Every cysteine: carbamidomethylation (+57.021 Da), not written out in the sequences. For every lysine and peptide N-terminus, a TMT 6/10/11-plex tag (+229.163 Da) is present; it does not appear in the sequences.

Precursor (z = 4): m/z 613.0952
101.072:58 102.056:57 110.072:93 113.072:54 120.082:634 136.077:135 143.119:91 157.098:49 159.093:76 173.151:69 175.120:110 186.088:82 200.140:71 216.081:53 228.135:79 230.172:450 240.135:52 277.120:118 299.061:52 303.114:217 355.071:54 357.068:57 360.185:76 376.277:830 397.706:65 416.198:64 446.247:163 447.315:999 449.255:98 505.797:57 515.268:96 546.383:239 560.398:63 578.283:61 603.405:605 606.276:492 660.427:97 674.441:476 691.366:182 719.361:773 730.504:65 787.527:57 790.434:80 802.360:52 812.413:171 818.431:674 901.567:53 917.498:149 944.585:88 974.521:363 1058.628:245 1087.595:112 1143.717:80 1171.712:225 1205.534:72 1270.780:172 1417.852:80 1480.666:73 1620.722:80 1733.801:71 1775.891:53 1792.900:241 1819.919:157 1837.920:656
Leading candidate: TDCLVVGLFEGQNLAGVAK (prob. 99%)
Modifications: only the fixed ones
Elemental formula: C103[13C]8H183N25[15N]2O32S
Monoisotopic mass: 2448.3452 Da
Error: +2.6 ppm
Explained intensity: 65%
Backbone bonds with an ion: 14 of 18
Protein match: Probable cytosol aminopeptidase (pepA, Q0K7F5)
Protein's organism: Cupriavidus necator
Order taken from the database: T1-D2, F9-Q12
Explained peaks:
101.072 58 imm. Q
102.056 57 imm. E
110.072 93 n/a
113.072 54 n/a
120.082 634 imm. F
136.077 135 n/a
143.119 91 n/a
157.098 49 internal VG
159.093 76 n/a
173.151 69 n/a
175.120 110 n/a
186.088 82 internal GQ
200.140 71 internal NL-CO
216.081 53 n/a
228.135 79 internal NL
230.172 450 tag ion
240.135 52 n/a
277.120 118 internal FE
299.061 52 n/a
303.114 217 n/a
355.071 54 n/a
357.068 57 n/a
360.185 76 n/a
376.277 830 y1
397.706 65 n/a
416.198 64 n/a
446.247 163 b2
447.315 999 y2
449.255 98 n/a
505.797 57 n/a
515.268 96 n/a
546.383 239 y3
560.398 63 n/a
578.283 61 a3
603.405 605 y4
606.276 492 b3
660.427 97 n/a
674.441 476 y5
691.366 182 a4
719.361 773 b4
730.504 65 n/a
787.527 57 y6
790.434 80 a5
802.360 52 n/a
812.413 171 n/a
818.431 674 b5
901.567 53 y7
917.498 149 b6
944.585 88 n/a
974.521 363 b7
1058.628 245 n/a
1087.595 112 b8
1143.717 80 n/a
1171.712 225 n/a
1205.534 72 n/a
1270.780 172 n/a
1417.852 80 n/a
1480.666 73 n/a
1620.722 80 n/a
1733.801 71 n/a
1775.891 53 n/a
1792.900 241 n/a
1819.919 157 n/a
1837.920 656 n/a

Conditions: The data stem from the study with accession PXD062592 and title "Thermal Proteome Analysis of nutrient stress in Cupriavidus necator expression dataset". organism=Cupriavidus necator H16. Recorded for this sample: strain: H16; material: cells. Enzymatic digestion was performed using trypsin. Data acquired on Q Exactive. Fragment peaks have been charge-reduced to 1+ wherever their charge could be determined.